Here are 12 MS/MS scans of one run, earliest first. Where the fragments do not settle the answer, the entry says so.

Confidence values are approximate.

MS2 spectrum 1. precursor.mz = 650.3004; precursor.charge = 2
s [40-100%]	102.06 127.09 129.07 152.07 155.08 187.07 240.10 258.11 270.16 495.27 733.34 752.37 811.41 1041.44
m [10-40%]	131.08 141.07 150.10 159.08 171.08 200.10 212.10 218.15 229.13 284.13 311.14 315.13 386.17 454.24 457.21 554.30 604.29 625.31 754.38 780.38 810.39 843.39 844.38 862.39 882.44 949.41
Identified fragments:
843.39: y9
187.07: b2
258.11: b3
315.13: b4
386.17: b5
457.21: b6
270.16: y2-H2O
240.10: b3-H2O
159.08: a2
200.10: internal-AGA
102.06: imm(E)
Best match: GEAGAAGP(ox)SGP(ox)AGP(ox)R (outside chance, 35%)

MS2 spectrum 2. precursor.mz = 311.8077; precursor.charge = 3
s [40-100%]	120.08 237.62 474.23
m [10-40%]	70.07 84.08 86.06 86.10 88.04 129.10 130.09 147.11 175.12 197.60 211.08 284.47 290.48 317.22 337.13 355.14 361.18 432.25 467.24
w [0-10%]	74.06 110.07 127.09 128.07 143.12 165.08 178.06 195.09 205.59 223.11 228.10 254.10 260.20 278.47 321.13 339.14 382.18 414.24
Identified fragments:
147.11: y1
74.06: y1^2
260.20: y2
317.22: y3
432.25: y4
211.08: b2
355.14: b4
129.10: y1-H2O
130.09: y1-NH3
414.24: y4-H2O
337.13: b4-H2O
290.48: precursor-CH4SO^3
84.08: imm(K-NH3)
86.10: imm(L/I)
88.04: imm(D)
110.07: imm(H)
Best match: GH(ox)SGM(ox)DGLK (uncertain, 60%)

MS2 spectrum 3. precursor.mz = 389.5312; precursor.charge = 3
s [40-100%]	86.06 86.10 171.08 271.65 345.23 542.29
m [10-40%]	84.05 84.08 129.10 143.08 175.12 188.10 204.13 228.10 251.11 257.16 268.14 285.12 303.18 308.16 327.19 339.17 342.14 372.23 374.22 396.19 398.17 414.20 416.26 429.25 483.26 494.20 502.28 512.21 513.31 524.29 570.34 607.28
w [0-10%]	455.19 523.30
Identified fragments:
204.13: y2
372.23: y4
429.25: y5
542.29: y6
271.65: y6^2
228.10: b3
285.12: b4
342.14: b5
455.19: b6
512.21: b7
129.10: y1-H2O
257.16: y3-H2O
494.20: b7-H2O
607.28: b8-H2O
143.08: internal-GP(ox)-CO
171.08: internal-GP(ox)
339.17: internal-P(ox)GPA
396.19: internal-P(ox)GPAG
398.17: internal-P(ox)GGP(ox)G
84.08: imm(K-NH3)
86.10: imm(L/I)
Best match: GGP(ox)GGP(ox)GLP(ox)GPAGK (favoured, 70%)

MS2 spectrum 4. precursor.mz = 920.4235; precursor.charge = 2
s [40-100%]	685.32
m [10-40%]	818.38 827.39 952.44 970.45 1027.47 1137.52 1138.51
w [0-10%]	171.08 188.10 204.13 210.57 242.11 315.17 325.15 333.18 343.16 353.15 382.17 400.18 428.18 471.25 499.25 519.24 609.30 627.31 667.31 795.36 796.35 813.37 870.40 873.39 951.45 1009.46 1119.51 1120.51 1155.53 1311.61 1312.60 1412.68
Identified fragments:
204.13: y2
333.18: y3
519.24: y5
873.39: y9
970.45: y10
1027.47: y11
1155.53: y12
1311.61: y14
1412.68: y15
827.39: y18^2
428.18: b5
685.32: b8
813.37: b9
870.40: b10
1137.52: b13
315.17: y3-H2O
952.44: y10-H2O
1009.46: y11-H2O
1138.51: y12-NH3
818.38: y18-H2O^2
667.31: b8-H2O
795.36: b9-H2O
796.35: b9-NH3
1119.51: b13-H2O
1120.51: b13-NH3
400.18: a5
171.08: internal-P(ox)G
242.11: internal-P(ox)GA
325.15: internal-GPP(ox)G
343.16: internal-P(ox)GAT
499.25: internal-P(ox)GATGV
Best match: GEP(ox)GATGVQGPP(ox)GP(ox)AGEEGK (uncertain, 60%) or GEP(ox)GATGVQGP(ox)P(ox)GPAGEEGK (outside chance, 15%)

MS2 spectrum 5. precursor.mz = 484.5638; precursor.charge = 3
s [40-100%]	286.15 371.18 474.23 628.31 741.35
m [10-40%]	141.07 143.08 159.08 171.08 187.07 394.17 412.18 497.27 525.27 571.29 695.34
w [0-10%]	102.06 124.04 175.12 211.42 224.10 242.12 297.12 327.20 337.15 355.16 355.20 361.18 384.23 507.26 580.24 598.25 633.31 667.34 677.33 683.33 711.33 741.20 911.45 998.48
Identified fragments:
175.12: y1
361.18: y3
474.23: y4
571.29: y5
286.15: y5^2
628.31: y6
741.35: y7
371.18: y7^2
911.45: y9
998.48: y10
633.31: y13^2
187.07: b2
598.25: b7
711.33: b8
580.24: b7-H2O
159.08: a2
143.08: internal-P(ox)G-CO
171.08: internal-P(ox)G
224.10: internal-GPS-H2O
242.12: internal-GPS
355.16: internal-P(ox)GPS
355.20: internal-PSGL
412.18: internal-P(ox)GPSG
525.27: internal-P(ox)GPSGL
102.06: imm(E)
Best match: GEP(ox)GPSGLP(ox)GPP(ox)GER (favoured, 70%) or GEPGP(ox)SGLP(ox)GPP(ox)GER (outside chance, 5%)

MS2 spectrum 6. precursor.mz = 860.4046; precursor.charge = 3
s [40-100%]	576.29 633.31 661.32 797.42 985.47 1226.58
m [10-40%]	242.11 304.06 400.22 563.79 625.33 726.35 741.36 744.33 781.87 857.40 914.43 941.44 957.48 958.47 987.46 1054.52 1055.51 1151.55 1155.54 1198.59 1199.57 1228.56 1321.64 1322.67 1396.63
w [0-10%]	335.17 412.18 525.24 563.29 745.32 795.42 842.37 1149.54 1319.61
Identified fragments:
957.48: y11
741.36: y17^2
744.33: b8
857.40: b9
914.43: b10
985.47: b11
1155.54: b13
1226.58: b14
1396.63: b16
400.22: y4-H2O
625.33: y7-H2O
1321.64: b15-H2O
661.32: b15-H2O^2
1198.59: a14
242.11: internal-GAP(ox)
412.18: internal-P(ox)GAP(ox)G
Best match: GDRGETGALGAP(ox)GAP(ox)GP(ox)P(ox)GSP(ox)GPAGP(ox)TGK (outside chance, 25%) or GDRGETGALGAP(ox)GAP(ox)GP(ox)P(ox)GSP(ox)GP(ox)AGPTGK (outside chance, 10%)

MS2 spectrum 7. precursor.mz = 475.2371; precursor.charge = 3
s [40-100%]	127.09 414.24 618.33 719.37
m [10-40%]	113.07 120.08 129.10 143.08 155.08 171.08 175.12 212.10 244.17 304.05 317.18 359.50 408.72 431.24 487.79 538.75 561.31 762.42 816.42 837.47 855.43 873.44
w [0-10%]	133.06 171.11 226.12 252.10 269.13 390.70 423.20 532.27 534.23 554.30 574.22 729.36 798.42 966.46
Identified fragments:
244.17: y2
414.24: y4
561.31: y5
618.33: y6
719.37: y7
816.42: y8
408.72: y8^2
873.44: y9
155.08: b2
269.13: b3
423.20: b5
129.10: y1-H2O
798.42: y8-H2O
855.43: y9-H2O
252.10: b3-NH3
534.23: b6-NH3
127.09: a2
143.08: internal-P(ox)G-CO
171.08: internal-P(ox)G
212.10: internal-PN
226.12: internal-PQ
120.08: imm(F)
Best match: GPNGPQGPTGFP(ox)GPK (uncertain, 60%)

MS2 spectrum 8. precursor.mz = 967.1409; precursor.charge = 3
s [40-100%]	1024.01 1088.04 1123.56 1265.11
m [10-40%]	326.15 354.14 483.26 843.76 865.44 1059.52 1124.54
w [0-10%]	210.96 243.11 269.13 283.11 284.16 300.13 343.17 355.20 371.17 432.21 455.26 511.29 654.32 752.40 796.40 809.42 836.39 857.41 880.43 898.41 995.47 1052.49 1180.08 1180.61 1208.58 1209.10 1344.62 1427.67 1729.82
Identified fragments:
511.29: y5
752.40: y8
809.42: y9
865.44: y19^2
1024.01: y22^2
1059.52: y23^2
1088.04: y24^2
1123.56: y25^2
1180.08: y26^2
1265.11: y28^2
243.11: b3
300.13: b4
371.17: b5
654.32: b8
284.16: y3-NH3
283.11: b4-NH3
354.14: b5-NH3
836.39: b11-NH3
343.17: a5
355.20: internal-AP(ox)GI
483.26: internal-P(ox)GIAGA
Best match: GANGAP(ox)GIAGAP(ox)GFP(ox)GARGPSGPQGPSGPP(ox)GPK (outside chance, 30%)

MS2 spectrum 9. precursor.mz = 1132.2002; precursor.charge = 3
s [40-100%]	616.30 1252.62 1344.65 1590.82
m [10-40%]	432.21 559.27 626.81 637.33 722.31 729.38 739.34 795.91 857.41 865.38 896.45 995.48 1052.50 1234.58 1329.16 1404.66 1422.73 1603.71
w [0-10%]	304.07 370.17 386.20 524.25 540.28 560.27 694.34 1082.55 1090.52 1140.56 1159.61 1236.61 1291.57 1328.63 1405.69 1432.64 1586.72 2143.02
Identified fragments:
559.27: y5
616.30: y6
729.38: y7
1082.55: y11
1252.62: y13
626.81: y13^2
1422.73: y15
896.45: y19^2
1328.63: y28^2
739.34: b8
1432.64: b15
1603.71: b17
1405.69: y15-NH3
1234.58: y26-H2O^2
722.31: b8-NH3
1404.66: a15
370.17: internal-P(ox)GAQ
524.25: internal-PP(ox)GQQ
540.28: internal-P(ox)GAQGL
Best match: GNVGPQGEP(ox)GPP(ox)GQQGNP(ox)GAQGLP(ox)GPQGAIGP(ox)P(ox)GEK (outside chance, 30%)

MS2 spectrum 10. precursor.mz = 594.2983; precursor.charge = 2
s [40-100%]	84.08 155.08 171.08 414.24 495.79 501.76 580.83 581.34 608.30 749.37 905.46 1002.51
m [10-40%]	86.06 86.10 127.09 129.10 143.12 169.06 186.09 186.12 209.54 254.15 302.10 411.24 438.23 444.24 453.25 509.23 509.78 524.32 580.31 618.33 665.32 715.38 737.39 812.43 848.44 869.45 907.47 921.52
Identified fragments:
414.24: y4
618.33: y6
749.37: y7
848.44: y8
905.46: y9
1002.51: y10
501.76: y10^2
186.09: b2
129.10: y1-H2O
169.06: b2-NH3
254.15: internal-PGV
84.08: imm(K-NH3)
Best match: GQPGVMGFP(ox)GPK (favoured, 70%)

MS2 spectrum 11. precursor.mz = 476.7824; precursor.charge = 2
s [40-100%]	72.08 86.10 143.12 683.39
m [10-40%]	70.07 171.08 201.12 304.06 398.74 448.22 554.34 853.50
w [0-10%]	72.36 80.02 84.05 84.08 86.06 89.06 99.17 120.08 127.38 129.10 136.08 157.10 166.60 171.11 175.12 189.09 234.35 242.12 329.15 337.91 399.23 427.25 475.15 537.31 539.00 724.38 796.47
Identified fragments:
175.12: y1
554.34: y4
683.39: y5
796.47: y6
398.74: y6^2
853.50: y7
427.25: y7^2
157.10: b2
537.31: y4-NH3
129.10: a2
143.12: internal-GI-CO
171.11: internal-GI
72.08: imm(V)
84.05: imm(E-H2O)
86.10: imm(L/I)
Best match: VGIEH(ox)LLR (favoured, 70%)

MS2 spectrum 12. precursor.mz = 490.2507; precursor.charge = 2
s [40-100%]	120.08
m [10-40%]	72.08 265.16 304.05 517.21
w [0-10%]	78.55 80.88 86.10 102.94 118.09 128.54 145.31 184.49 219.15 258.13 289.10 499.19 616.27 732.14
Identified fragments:
118.09: y1
265.16: y2
289.10: b3
517.21: b5
616.27: b6
499.19: b5-H2O
72.08: imm(V)
86.10: imm(L/I)
120.08: imm(F)
Best match: C(cam)GALDVVFV (secure, 99%)
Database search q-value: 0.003; Protein: Collagen alpha-2(VI) chain (Col6a2, Q02788); Residues: 626-634; Organism: Mus musculus; Specificity: one end was not made by the enzyme

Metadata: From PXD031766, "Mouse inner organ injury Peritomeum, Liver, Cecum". The sample derives from Mus musculus. The study asks how internal organs heal injuries, tracing preexisting extracellular matrix labeled with NHS-biotin (EZ-LINK) on the mesothelial surface of peritoneum, liver and cecum. Twenty-four hours after injury at a site distant from the label, labeled matrix from the original patch and from the wound was pulled down and analysed by proteomics to compare organ-specific matrix composition. The sample: strain: C57BL/6J; genotype: wild type; material: peritoneum; site: original labeled patch; treatment: surface matrix labeling with NHS-biotin and distant injury; time: 24 hours post injury; extract: streptavidin pulldown of biotin-labeled matrix. The proteins had been digested by trypsin. The spectra come from Q Exactive HF, and fragmentation was by HCD.